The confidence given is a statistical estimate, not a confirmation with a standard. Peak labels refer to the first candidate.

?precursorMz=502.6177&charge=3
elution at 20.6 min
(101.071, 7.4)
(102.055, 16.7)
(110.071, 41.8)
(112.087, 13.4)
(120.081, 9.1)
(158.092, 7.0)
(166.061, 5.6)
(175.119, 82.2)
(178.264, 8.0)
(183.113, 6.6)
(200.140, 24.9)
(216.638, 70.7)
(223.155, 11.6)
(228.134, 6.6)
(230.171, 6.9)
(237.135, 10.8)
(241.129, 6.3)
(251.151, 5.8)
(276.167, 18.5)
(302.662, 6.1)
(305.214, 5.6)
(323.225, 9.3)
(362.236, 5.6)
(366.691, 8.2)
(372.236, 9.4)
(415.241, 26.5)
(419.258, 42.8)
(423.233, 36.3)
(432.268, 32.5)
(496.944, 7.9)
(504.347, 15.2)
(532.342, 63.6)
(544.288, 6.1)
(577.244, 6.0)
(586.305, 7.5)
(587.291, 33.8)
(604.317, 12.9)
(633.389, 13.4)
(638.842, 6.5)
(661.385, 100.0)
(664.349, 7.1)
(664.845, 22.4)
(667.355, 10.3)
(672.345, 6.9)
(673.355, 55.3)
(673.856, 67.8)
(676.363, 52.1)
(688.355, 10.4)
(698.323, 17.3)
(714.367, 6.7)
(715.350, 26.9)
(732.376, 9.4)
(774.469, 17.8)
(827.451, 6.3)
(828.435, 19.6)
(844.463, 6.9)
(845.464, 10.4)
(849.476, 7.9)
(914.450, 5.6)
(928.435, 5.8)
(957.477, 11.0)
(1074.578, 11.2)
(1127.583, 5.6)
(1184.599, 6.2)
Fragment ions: 101.071: immonium Q | 102.055: immonium E | 112.087: immonium R-NH3 | 158.092: y1-NH3 | 175.119: y1 | 216.638: y3 2+ | 302.662: y5 2+ | 305.214: intact tag | 362.236: b1 | 366.691: y6 2+ | 415.241: y3-NH3 | 419.258: b2 | 423.233: y7 2+ | 432.268: y3 | 496.944: parent-NH3 3+ | 504.347: a3 | 532.342: b3 | 586.305: y5-H2O | 587.291: y5-NH3 | 604.317: y5 | 633.389: a4 | 661.385: b4 | 714.367: y6-H2O | 715.350: y6-NH3 | 732.376: y6 | 774.469: b5 | 827.451: y7-H2O | 828.435: y7-NH3 | 845.464: y7 | 957.477: y8-NH3 | 1074.578: b8 | 1127.583: y10-NH3
Hits:
1) (+304.21)-GGLELQGDTRR, probability 99%
Modified residues: a TMTpro tag on the N-terminus
Chemical formula: C56[13C]7H109N19[15N]2O21
Monoisotopic mass: 1504.8282 Da
Mass error: +2.0 ppm
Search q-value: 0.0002
From protein: Obscurin (Obscn, A2AAJ9)
Position in protein: 4870-4880
Neutral mass: 1504.831 Da
Residues the ladder does not order: G7-D8, T9-R10

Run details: The sample comes from Mus musculus. Sample details: material: heart. Digested with trypsin. MS/MS on Orbitrap Fusion Lumos, fragmentation by HCD.